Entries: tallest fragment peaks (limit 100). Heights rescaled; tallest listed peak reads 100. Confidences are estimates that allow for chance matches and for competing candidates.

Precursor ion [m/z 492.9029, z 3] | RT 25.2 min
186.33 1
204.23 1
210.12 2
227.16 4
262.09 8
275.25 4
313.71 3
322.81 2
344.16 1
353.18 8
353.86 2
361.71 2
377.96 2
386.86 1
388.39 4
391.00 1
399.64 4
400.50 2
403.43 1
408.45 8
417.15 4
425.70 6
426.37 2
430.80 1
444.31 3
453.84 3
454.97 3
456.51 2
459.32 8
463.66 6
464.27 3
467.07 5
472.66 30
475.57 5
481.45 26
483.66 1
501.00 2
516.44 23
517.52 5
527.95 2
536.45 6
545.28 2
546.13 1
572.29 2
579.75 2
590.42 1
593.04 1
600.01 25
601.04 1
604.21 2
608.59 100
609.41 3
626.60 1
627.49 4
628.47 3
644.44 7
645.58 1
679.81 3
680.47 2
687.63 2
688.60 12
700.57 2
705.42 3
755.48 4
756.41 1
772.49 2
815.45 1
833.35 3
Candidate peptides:
1) TC(cam)GRDDQQGAIAGK: near certain
Modified residues: carbamidomethylation on C2; Elemental formula: C57H97N21O23S; Error: +5.5 ppm; Share of listed intensity explained: 65%; Cleavages seen: 9 of 13; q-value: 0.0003; Order taken from the database: G3-D5, A12-K14
Peak assignments: 262.09: b2, 275.25: y3, 322.81: y7(2+), 353.18: b6(2+), 388.39: y4, 408.45: b7-18(2+), 417.15: b7(2+), 444.31: y9(2+), 459.32: y5, 472.66: b8-18(2+) or b8-17(2+), 481.45: b8(2+), 516.44: y6, 517.52: y6 M+1, 608.59: y12(2+), 644.44: y7, 645.58: y7 M+1, 688.60: y13(2+), 705.42: b6, 833.35: b7

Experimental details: The sample: material: root nodule bacteroids. The protein sample was treated with trypsin for digestion. Recorded with CID fragmentation (instrument: LTQ Orbitrap). Fragments were measured at unit resolution, so match them within 0.5 m/z.